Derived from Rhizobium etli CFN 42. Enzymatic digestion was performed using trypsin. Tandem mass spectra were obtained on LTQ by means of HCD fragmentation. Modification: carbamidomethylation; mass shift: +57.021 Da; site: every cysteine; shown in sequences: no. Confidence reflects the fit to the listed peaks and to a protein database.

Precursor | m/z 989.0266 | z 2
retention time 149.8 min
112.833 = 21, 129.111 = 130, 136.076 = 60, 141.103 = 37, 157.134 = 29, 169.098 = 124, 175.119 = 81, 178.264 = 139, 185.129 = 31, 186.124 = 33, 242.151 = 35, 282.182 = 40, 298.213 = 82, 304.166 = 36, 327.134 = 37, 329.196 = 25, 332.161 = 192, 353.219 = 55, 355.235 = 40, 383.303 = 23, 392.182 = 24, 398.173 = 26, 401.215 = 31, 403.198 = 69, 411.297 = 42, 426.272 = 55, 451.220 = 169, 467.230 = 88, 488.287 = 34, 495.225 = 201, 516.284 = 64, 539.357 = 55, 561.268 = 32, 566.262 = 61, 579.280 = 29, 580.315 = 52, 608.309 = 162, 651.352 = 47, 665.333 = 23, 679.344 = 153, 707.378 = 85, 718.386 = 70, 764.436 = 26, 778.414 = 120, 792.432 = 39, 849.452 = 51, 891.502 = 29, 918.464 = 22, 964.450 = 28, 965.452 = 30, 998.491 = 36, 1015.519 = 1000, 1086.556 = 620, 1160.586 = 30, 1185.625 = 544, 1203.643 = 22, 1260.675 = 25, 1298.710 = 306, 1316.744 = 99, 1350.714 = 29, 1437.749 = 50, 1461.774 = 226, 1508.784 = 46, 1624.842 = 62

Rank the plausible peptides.
ALPAYYIVAPAEASSNLAR - 99%

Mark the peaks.
1015.519 [y10], 1086.556 [y11], 1185.625 [y12], 1298.710 [y13], 1461.774 [y14], 495.225 [internal PAYY], 332.161 [internal PAY], 451.220 [y9-NH3++], 608.309 [internal PAYYI], 679.344 [b6], 169.098 [internal PA], 707.378 [internal PAYYIV], 175.119 [y1], 718.386 [y7], 516.284 [b5], 1624.842 [y15], 136.076 [imm. Y], 353.219 [b4], 651.352 [a6], 282.182 [b3], 792.432 [b7], 141.103 [internal PA-CO], 327.134 [internal YY], 998.491 [y10-NH3], 488.287 [a5], 185.129 [b2], 891.502 [b8], 157.134 [a2], 398.173 [internal AYY], 764.436 [a7], 918.464 [y9]

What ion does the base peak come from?
m/z 1015.519 is labelled y10, which refers to the last 10 residues (PAEASSNLAR), charge 1+.

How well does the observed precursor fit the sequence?
m/z calculated: 989.0256. Resulting error: +1.0 ppm.